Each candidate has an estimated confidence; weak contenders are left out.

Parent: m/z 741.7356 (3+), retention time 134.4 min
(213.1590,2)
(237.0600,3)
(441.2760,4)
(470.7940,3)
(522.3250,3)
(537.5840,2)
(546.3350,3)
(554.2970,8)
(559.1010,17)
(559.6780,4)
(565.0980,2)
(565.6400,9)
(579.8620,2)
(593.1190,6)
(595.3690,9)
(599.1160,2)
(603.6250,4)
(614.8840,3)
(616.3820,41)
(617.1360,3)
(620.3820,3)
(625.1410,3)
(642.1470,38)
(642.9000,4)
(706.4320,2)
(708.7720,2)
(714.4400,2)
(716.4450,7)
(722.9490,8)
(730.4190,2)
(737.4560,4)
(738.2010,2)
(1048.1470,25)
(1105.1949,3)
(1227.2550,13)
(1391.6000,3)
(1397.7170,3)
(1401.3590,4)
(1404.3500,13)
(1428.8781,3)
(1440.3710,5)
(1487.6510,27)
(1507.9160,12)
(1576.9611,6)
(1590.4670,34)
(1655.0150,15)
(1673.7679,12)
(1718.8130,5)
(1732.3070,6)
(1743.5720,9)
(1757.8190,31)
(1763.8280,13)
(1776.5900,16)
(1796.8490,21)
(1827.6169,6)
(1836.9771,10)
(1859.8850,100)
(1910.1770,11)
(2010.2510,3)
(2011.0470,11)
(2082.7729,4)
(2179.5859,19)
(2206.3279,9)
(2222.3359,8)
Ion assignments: 213.16 is b2, 730.42 is y6, 1397.72 is y11, 1836.98 is y15, 2011.05 is y17
Possible identities:
  LVSSPQTIMELFFQEVARK: tentative
Neutral mass: 2222.185 Da

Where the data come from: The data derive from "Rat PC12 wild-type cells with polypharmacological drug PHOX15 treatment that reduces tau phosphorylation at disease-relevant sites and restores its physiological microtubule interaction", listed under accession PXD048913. The material is from Rattus norvegicus. The protease used was trypsin. Spectrometer: Q Exactive.